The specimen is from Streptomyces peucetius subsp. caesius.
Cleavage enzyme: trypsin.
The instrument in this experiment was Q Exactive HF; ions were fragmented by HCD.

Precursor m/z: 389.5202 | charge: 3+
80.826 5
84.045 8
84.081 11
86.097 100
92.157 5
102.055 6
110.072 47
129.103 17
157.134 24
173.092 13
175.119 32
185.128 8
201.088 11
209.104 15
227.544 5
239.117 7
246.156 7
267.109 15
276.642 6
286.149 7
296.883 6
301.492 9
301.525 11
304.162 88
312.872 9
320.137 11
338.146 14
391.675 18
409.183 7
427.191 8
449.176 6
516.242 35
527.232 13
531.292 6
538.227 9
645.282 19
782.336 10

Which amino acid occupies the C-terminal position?
R, arginine.

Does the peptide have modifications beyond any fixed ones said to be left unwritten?
None.

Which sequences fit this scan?
LAEAHEPDER - 0.99

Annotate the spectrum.
- 84.045: immonium E-H2O
- 86.097: immonium L/I
- 102.055: immonium E
- 110.072: immonium H
- 157.134: a2
- 173.092: internal-AE-CO
- 175.119: y1
- 185.128: b2
- 201.088: internal-AE
- 209.104: internal-AH
- 267.109: internal-HE
- 286.149: y2-H2O
- 304.162: y2
- 320.137: internal-EAH-H2O
- 338.146: internal-EAH
- 391.675: y6(2+)
- 409.183: internal-AEAH
- 427.191: y7(2+)
- 516.242: y4
- 527.232: y9(2+)
- 645.282: y5
- 782.336: y6